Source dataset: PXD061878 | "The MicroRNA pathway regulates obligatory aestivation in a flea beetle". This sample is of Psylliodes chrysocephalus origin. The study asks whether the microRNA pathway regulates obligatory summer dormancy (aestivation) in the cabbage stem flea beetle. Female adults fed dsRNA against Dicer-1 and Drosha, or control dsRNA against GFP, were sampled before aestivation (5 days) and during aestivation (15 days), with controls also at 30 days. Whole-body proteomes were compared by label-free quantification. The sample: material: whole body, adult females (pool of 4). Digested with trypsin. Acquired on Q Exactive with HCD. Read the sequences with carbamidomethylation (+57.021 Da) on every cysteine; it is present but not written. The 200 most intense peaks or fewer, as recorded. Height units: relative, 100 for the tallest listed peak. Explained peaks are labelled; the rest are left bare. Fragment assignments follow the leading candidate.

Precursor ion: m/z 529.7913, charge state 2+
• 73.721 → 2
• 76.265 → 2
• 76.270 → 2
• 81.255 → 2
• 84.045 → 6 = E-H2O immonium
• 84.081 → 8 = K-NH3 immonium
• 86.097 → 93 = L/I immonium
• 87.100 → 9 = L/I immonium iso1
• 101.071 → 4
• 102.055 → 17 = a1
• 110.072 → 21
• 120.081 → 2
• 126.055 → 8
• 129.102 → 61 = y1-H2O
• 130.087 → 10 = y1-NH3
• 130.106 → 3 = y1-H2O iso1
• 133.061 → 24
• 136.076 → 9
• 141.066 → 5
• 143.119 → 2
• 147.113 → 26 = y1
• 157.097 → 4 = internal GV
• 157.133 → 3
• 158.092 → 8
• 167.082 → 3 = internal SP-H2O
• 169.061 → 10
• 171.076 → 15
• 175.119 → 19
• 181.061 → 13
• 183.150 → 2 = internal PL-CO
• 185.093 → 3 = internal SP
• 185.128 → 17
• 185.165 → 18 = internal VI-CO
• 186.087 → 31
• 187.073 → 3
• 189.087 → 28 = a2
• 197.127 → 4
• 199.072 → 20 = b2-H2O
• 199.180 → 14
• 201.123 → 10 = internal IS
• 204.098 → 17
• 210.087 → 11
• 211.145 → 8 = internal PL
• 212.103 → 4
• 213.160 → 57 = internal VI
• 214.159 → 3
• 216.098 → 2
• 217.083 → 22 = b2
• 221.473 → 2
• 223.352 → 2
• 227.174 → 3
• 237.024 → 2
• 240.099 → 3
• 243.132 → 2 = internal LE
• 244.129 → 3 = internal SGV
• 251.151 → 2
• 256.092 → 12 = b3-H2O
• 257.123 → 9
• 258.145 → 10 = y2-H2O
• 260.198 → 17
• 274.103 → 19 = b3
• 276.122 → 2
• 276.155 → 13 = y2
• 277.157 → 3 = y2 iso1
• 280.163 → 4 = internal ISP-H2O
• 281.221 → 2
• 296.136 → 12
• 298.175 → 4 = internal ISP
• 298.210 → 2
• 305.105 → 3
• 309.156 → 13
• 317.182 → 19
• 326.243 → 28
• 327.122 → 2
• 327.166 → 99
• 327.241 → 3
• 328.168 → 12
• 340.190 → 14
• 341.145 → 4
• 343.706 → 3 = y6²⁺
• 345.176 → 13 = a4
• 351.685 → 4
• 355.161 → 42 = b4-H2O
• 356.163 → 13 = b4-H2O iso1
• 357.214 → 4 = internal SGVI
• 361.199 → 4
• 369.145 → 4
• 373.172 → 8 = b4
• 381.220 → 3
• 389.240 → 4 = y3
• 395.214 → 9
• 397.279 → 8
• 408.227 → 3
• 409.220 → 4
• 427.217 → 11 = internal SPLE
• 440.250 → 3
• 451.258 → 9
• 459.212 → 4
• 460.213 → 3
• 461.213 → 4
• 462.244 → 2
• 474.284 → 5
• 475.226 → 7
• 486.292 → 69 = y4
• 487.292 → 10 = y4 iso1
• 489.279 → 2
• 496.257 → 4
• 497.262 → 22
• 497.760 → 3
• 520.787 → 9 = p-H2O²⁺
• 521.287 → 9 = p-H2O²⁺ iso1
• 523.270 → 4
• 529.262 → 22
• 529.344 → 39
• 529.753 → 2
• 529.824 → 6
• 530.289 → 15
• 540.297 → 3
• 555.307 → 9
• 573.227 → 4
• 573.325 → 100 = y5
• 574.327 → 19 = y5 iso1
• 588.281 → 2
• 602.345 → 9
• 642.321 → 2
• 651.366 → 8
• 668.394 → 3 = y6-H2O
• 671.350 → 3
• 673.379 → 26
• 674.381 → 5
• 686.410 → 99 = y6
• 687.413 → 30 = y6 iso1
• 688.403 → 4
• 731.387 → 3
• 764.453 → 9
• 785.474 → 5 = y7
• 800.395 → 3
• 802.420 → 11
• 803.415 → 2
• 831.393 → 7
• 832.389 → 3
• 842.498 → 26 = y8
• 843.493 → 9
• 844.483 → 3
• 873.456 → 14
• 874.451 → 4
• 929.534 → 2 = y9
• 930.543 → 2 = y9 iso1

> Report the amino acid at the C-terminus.
Lysine, written K.

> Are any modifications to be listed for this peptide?
The answer is no.

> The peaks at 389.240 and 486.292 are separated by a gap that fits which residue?
Here the gap is 97.052, a match for proline (P) with its residue mass of 97.053.

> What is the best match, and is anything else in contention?
ESGVISPLEK
Estimated confidence: near certain
Runners-up: nothing close
Likely co-fragmented peptide: ANAEAQLWR, 2+, precursor 529.77. Ions: y1 175.119, b2 186.087, b3 257.123, y2 361.199, y3 474.284, y4 602.345, y5 673.379, y6 802.420, y7 873.456